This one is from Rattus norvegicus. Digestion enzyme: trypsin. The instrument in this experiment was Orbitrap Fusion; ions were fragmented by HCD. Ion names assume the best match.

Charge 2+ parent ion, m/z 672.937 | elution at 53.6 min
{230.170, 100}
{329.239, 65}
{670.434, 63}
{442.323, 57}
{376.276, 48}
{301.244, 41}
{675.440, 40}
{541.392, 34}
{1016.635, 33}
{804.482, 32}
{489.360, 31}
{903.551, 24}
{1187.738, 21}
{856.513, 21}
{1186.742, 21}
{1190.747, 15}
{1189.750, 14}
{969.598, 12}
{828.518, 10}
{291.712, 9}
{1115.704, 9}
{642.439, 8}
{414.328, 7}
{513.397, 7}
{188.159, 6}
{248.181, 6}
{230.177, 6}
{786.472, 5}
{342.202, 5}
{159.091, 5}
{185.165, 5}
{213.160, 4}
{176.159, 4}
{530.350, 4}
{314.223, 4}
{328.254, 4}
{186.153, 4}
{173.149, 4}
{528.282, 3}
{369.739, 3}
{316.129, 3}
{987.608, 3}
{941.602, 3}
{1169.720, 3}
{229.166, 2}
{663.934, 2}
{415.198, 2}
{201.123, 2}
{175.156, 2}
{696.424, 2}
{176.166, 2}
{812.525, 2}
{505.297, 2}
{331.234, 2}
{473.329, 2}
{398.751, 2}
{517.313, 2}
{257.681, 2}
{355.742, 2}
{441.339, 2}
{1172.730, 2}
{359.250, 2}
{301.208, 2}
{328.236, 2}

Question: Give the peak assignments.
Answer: 376.276 = y1+ +K[TMT6plex], 489.360 = y2+ +L, 675.440 = y3+ +W, 804.482 = y4+ +E, 903.551 = y5+ +V, 1016.635 = y6+ +L, 329.239 = b1+ +[TMT6plex]-V, 442.323 = b2+ +L, 541.392 = b3+ +V, 670.434 = b4+ +E, 856.513 = b5+ +W, 969.598 = b6+ +L, 359.250 = y1-NH3+, 786.472 = y4-H2O+, 301.244 = a1+, 414.328 = a2+, 513.397 = a3+, 642.439 = a4+, 828.518 = a5+, 941.602 = a6+, 663.934 = precursor-H2O++, 185.165 = int. LV-CO, 213.160 = int. LV, 316.129 = int. EW, 342.202 = int. LVE, 415.198 = int. VEW, 528.282 = int. LVEW, 159.091 = imm(W), 230.170 = whole tag

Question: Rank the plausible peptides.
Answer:
  [TMT6plex]-VLVEWLK[TMT6plex], probability 99%

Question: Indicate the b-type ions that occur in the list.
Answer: b1, b2, b3, b4, b5 and b6.

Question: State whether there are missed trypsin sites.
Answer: None were missed.

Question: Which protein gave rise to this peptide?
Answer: Protein farnesyltransferase/geranylgeranyltransferase type-1 subunit alpha (Fnta, Q04631), residues 174 to 180.

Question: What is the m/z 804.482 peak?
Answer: m/z 804.482, ion y4+, the last 4 residues (EWLK), charge 1+.